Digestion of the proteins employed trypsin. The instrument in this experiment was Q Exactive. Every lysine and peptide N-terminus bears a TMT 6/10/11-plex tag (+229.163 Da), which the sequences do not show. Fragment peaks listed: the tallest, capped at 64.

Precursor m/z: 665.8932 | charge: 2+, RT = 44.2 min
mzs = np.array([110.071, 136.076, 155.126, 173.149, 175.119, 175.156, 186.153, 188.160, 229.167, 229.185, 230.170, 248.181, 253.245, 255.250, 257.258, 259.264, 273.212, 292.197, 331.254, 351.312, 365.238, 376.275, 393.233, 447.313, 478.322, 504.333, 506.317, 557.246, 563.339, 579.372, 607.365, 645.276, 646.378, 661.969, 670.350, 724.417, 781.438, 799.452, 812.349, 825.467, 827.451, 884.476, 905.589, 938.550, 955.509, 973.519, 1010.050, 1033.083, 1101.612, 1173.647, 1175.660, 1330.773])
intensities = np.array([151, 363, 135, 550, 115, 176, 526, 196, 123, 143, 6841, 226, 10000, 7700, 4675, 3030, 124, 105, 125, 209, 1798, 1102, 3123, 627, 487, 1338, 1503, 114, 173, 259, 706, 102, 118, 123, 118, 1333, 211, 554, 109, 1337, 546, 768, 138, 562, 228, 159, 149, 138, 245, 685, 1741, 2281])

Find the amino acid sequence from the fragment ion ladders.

The neutral mass of the precursor (m/z 665.8932, 2+) is 1329.772 Da.

In the y series, reading runs from the C-terminus and begins at water plus a proton (19.018):
y1 376.275: +357.257 = K(+229.16)
y2 447.313: +71.038 = A
y3 504.333: +57.020 = G
y5 724.417: +220.084 = possibly G + Y (order not shown)
y6 825.467: +101.050 = T
y7 938.550: +113.083 = L/I
Spacing between the final y ion and MH+: 392.23 = Y with the terminal +229.16

The b series is read from the N-terminus and starts from a proton (1.007):
b1 393.233: +392.226 = Y with the terminal +229.16
b2 506.317: +113.084 = L/I
b3 607.365: +101.048 = T
b5 827.451: +220.086 = possibly G + Y (order not shown)
b6 884.476: +57.025 = G
b7 955.509: +71.033 = A
Mass difference, last b ion to MH+ minus H2O: 357.26 = K(+229.16)

Result: YLT[gap 220.086]GAK, incomplete where a mass is shown. L is written for L/I.

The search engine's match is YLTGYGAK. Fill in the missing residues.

220.086 = GY (calculated 220.085)
Whole peptide: calculated 1329.770 Da, measured 1329.772.

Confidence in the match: confident, 99%
Peak annotations:
136.076,imm(Y)
230.170,whole tag
365.238,a1
376.275,y1
393.233,b1
447.313,y2
478.322,a2
504.333,y3
506.317,b2
579.372,a3
607.365,b3
646.378,b4-H2O
724.417,y5
799.452,a5
825.467,y6
827.451,b5
884.476,b6
938.550,y7
955.509,b7
1330.773,p